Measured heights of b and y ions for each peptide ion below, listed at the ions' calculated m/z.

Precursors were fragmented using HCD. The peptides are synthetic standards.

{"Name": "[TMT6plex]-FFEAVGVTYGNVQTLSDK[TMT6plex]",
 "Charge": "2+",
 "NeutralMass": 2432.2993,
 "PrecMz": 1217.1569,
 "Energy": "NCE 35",
 "mz_values": [376.276, 377.239, 491.303, 524.307, 578.335, 653.350, 691.419, 724.387, 792.466, 823.455, 880.477, 920.525, 979.545, 1019.593, 1080.593, 1133.636, 1190.658, 1243.656, 1300.677, 1353.721, 1414.720, 1454.769, 1513.789, 1553.837, 1610.859, 1641.847, 1709.927, 1742.895, 1780.964],
 "intensity_values": [999, 400, 180, 250, 380, 759, 200, 859, 280, 629, 559, 200, 390, 130, 190, 90, 260, 60, 70, 160, 110, 240, 90, 50, 230, 50, 80, 30, 50],
 "ion": ["y1", "b1", "y2", "b2", "y3", "b3", "y4", "b4", "y5", "b5", "b6", "y6", "b7", "y7", "b8", "y8", "y9", "b9", "b10", "y10", "b11", "y11", "b12", "y12", "y13", "b13", "y14", "b14", "y15"]}

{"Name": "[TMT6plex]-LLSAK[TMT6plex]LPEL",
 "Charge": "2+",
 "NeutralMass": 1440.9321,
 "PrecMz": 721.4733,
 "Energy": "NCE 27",
 "mz_values": [343.254, 358.197, 456.338, 471.281, 486.336, 542.878, 543.370, 591.405, 614.407, 655.926, 828.539, 899.576, 971.665, 986.608, 1084.749, 1099.692],
 "intensity_values": [240, 160, 190, 50, 120, 999, 410, 40, 60, 559, 60, 60, 30, 140, 90, 130],
 "ion": ["b1", "y3", "b2", "y4", "b5++", "b6++", "b3", "b7++", "b4", "b8++", "y5", "y6", "b5", "y7", "b6", "y8"]}

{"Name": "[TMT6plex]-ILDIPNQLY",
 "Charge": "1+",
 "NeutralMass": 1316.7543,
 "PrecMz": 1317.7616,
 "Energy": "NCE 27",
 "mz_values": [343.254, 456.338, 571.365, 634.320, 684.449, 747.404, 781.502, 895.545, 975.515, 1023.604, 1136.688],
 "intensity_values": [50, 80, 669, 150, 999, 40, 30, 50, 10, 120, 170],
 "ion": ["b1", "b2", "b3", "y5", "b4", "y6", "b5", "b6", "y8", "b7", "b8"]}

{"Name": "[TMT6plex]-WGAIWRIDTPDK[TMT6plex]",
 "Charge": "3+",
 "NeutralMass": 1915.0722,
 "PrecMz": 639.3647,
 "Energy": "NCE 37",
 "mz_values": [294.681, 345.205, 376.276, 416.250, 473.271, 491.303, 500.290, 537.311, 544.308, 556.832, 588.355, 614.345, 630.351, 657.392, 664.869, 686.893, 689.403, 722.411, 750.922, 770.909, 804.430, 843.471, 917.514],
 "intensity_values": [100, 10, 599, 100, 40, 100, 160, 20, 180, 20, 410, 999, 20, 340, 60, 20, 500, 30, 170, 250, 130, 210, 80],
 "ion": ["y3++", "y4++", "y1", "b1", "b2", "y2", "b6++", "y7++", "b3", "b7++", "y3", "b8++", "y8++", "b4", "b9++", "y9++", "y4", "y10++", "y11++", "b11++", "y5", "b5", "y6"]}

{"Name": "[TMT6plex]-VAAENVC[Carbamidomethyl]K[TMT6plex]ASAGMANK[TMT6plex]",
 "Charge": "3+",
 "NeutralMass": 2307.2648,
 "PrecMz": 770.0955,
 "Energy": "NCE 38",
 "mz_values": [329.239, 376.276, 400.276, 471.313, 490.319, 561.356, 600.355, 665.881, 668.395, 692.396, 701.400, 714.398, 744.916, 748.410, 749.418, 780.434, 808.945, 813.467, 820.455, 854.966, 907.487, 919.487, 955.005, 973.497, 978.524, 990.524],
 "intensity_values": [999, 615, 845, 384, 384, 384, 461, 230, 77, 154, 307, 461, 154, 154, 692, 154, 154, 230, 307, 154, 384, 77, 77, 77, 230, 230],
 "ion": ["b1", "y1", "b2", "b3", "y2", "y3", "b4", "b8++", "y9++", "y4", "b9++", "b5", "b10++", "y10++", "y5", "b11++", "b12++", "b6", "y6", "y12++", "y7", "y13++", "y14++", "b7", "y8", "y15++"]}

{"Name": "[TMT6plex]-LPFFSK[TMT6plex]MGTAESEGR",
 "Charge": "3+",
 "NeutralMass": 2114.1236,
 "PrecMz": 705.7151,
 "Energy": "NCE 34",
 "mz_values": [175.119, 232.140, 343.254, 361.183, 440.307, 448.215, 577.258, 587.375, 589.871, 647.835, 648.295, 655.391, 683.901, 691.351, 734.444, 749.342, 764.885, 769.944, 806.364, 821.476, 834.465, 838.419, 877.981, 886.946, 937.404, 942.503, 971.013],
 "intensity_values": [70, 350, 849, 10, 20, 140, 20, 30, 100, 30, 30, 70, 50, 130, 70, 20, 70, 40, 60, 20, 130, 50, 50, 999, 50, 140, 40],
 "ion": ["y1", "y2", "b1", "y3", "b2", "y4", "y5", "b3", "b6++", "y10++", "y6", "b7++", "b8++", "y11++", "b4", "y7", "y12++", "b10++", "y8", "b5", "b11++", "y13++", "b12++", "y14++", "y9", "b13++", "b14++"]}

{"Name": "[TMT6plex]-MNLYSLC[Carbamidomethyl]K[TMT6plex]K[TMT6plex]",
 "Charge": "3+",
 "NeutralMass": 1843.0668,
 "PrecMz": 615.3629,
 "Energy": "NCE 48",
 "mz_values": [361.211, 367.270, 376.276, 475.254, 503.828, 547.344, 588.338, 628.875, 733.534, 751.401, 838.433, 893.564, 951.517, 1093.680],
 "intensity_values": [509, 20, 480, 999, 30, 40, 430, 50, 40, 220, 200, 60, 30, 50],
 "ion": ["b1", "y2++", "y1", "b2", "y4++", "y5++", "b3", "y6++", "y2", "b4", "b5", "y3", "b6", "y5"]}

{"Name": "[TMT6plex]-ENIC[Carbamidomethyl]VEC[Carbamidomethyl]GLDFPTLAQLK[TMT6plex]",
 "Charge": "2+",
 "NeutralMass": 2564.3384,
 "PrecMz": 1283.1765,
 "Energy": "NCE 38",
 "mz_values": [359.213, 376.276, 473.256, 489.360, 586.340, 617.418, 688.456, 746.370, 801.540, 845.439, 902.587, 974.481, 999.640, 1134.512, 1146.708, 1191.534, 1261.735, 1304.618, 1419.645, 1566.713],
 "intensity_values": [480, 999, 799, 599, 410, 460, 539, 839, 210, 490, 70, 470, 699, 140, 380, 180, 70, 110, 350, 100],
 "ion": ["b1", "y1", "b2", "y2", "b3", "y3", "y4", "b4", "y5", "b5", "y6", "b6", "y7", "b7", "y8", "b8", "y9", "b9", "b10", "b11"]}

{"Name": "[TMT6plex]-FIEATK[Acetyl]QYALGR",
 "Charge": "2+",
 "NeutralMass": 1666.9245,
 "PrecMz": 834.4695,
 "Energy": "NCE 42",
 "mz_values": [175.119, 232.140, 345.224, 377.239, 416.262, 490.323, 579.325, 619.365, 690.402, 707.383, 747.414, 791.450, 877.489, 961.556, 1049.574, 1089.614, 1178.616, 1291.700],
 "intensity_values": [500, 220, 100, 999, 160, 280, 130, 430, 270, 70, 60, 370, 60, 90, 90, 60, 60, 60],
 "ion": ["y1", "y2", "y3", "b1", "y4", "b2", "y5", "b3", "b4", "y6", "b11++", "b5", "y7", "b6", "y9", "b7", "y10", "y11"]}

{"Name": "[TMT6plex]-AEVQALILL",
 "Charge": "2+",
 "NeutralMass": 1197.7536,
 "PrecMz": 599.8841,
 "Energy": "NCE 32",
 "mz_values": [132.102, 245.186, 430.250, 529.318, 657.377, 728.414, 841.498, 954.582],
 "intensity_values": [10, 250, 30, 60, 190, 939, 999, 320],
 "ion": ["y1", "y2", "b2", "b3", "b4", "b5", "b6", "b7"]}

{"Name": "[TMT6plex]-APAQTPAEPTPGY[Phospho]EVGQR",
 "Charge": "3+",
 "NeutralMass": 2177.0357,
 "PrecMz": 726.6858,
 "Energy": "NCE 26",
 "mz_values": [175.119, 301.207, 303.178, 360.199, 459.267, 469.297, 493.211, 543.734, 588.310, 592.261, 597.356, 656.782, 698.403, 740.827, 791.351, 866.493, 888.361, 985.414, 995.536, 1086.462, 1183.514, 1193.636, 1312.557, 1383.594, 1480.647],
 "intensity_values": [30, 40, 10, 60, 30, 50, 999, 30, 30, 549, 210, 70, 729, 320, 30, 140, 50, 420, 539, 60, 450, 120, 20, 20, 20],
 "ion": ["y1", "b1", "y2", "y3", "y4", "b3", "y8++", "y9++", "y5", "y10++", "b4", "y11++", "b5", "y13++", "y14++", "b7", "y7", "y8", "b8", "y9", "y10", "b10", "y11", "y12", "y13"]}

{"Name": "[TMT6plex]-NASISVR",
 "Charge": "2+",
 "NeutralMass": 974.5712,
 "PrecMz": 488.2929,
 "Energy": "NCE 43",
 "mz_values": [175.119, 274.187, 344.213, 361.219, 415.250, 502.282, 561.336, 615.366, 632.373, 702.398],
 "intensity_values": [999, 90, 170, 80, 230, 639, 80, 250, 350, 260],
 "ion": ["y1", "y2", "b1", "y3", "b2", "b3", "y5", "b4", "y6", "b5"]}

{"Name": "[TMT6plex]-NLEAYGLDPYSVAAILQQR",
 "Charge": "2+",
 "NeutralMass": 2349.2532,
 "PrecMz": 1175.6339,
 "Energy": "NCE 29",
 "mz_values": [175.119, 303.178, 344.213, 431.236, 457.297, 544.320, 586.340, 657.377, 728.441, 799.478, 820.440, 877.462, 898.547, 985.579, 990.546, 1105.573, 1148.642, 1245.695, 1360.722, 1365.689, 1452.721, 1473.806, 1530.828, 1551.789, 1622.826, 1693.891, 1764.928, 1806.948, 1893.970],
 "intensity_values": [50, 20, 130, 40, 110, 80, 260, 240, 40, 60, 200, 110, 30, 40, 130, 839, 20, 999, 110, 20, 10, 30, 120, 20, 20, 90, 60, 20, 30],
 "ion": ["y1", "y2", "b1", "y3", "b2", "y4", "b3", "b4", "y6", "y7", "b5", "b6", "y8", "y9", "b7", "b8", "y10", "y11", "y12", "b10", "b11", "y13", "y14", "b12", "b13", "y15", "y16", "b15", "y17"]}